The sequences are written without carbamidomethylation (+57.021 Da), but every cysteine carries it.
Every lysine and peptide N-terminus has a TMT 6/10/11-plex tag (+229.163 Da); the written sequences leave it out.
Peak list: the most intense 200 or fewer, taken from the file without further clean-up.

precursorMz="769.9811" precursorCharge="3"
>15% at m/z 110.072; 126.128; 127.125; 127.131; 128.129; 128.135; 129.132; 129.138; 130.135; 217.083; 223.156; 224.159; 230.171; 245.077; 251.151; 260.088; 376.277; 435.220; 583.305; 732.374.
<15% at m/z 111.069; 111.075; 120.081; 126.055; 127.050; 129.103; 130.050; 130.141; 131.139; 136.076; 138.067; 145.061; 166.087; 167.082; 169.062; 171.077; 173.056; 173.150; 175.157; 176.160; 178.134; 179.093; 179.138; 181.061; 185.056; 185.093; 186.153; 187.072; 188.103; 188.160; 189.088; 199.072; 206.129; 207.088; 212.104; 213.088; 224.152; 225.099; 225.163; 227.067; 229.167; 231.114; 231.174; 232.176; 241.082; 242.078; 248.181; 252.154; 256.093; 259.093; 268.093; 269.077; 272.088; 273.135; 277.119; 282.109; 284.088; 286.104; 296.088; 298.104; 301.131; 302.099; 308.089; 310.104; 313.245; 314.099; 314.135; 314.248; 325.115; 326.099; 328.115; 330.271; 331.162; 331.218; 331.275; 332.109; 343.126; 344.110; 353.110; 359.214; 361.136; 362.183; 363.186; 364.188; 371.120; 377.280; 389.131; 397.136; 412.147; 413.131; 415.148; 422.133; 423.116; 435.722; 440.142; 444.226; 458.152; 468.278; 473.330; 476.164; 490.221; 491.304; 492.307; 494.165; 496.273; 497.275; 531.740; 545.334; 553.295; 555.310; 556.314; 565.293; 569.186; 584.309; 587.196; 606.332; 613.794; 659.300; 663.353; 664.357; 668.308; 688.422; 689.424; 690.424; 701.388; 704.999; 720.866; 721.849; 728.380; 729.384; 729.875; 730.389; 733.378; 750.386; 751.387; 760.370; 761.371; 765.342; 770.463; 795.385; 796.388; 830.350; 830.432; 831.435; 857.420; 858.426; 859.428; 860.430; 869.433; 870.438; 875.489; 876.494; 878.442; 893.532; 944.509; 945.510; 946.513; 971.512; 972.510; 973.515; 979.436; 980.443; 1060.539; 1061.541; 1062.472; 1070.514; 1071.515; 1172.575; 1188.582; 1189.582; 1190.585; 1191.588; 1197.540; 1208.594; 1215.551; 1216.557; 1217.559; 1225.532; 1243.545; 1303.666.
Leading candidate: EHSPDS[Phospho]DTYHS[Phospho]GDDK, probability 90%
PTMs: phosphorylation on S6 and phosphorylation on S11
Formula: C84[13C]8H138N22[15N]2O41P2
Precursor error: +3.4 ppm
Share of listed intensity explained: 47%
Protein: Zinc finger CCCH domain-containing protein 13 (Zc3h13, E9Q784)
Location: 919-933
Taxon: Mus musculus
Neutral mass: 2306.921 Da
Order taken from the database: P4-D5, S6-H10
Identified fragments: imm. H = 110.07; imm. H isotope = 111.08; reporter ion = 126.13; reporter ion = 127.13; reporter ion = 127.13; reporter ion = 128.13; reporter ion = 128.14; reporter ion = 129.13; reporter ion = 129.14; reporter ion = 130.14; reporter ion = 130.14; reporter ion = 131.14; imm. Y = 136.08; cleaved tag = 230.17; cleaved tag isotope = 231.17; cleaved tag 2nd isotope = 232.18; a1 = 331.22; b1 = 359.21; y1 = 376.28; y1 isotope = 377.28; y6-H3PO4^2+ = 435.22; y6-H3PO4^2+ isotope = 435.72; a2 = 468.28; b7-H3PO4^2+ = 490.22; y2 = 491.30; y2 isotope = 492.31; b2 = 496.27; b2 isotope = 497.28; a3 = 555.31; a3 isotope = 556.31; b3-H2O = 565.29; b3 = 583.31; b3 isotope = 584.31; y3 = 606.33; y4 = 663.35; y4 isotope = 664.36; y5-H3PO4 = 732.37; y5-H3PO4 isotope = 733.38; b5 = 795.39; b5 isotope = 796.39; y5 = 830.35; y6-H3PO4 = 869.43; y6-H3PO4 isotope = 870.44; b7-H3PO4 = 979.44; b7-H3PO4 isotope = 980.44; b9-H3PO4 = 1243.55

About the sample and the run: The sample was obtained from Mus musculus. Recorded for this sample: strain: C57BL/6J; material: pancreatic islets.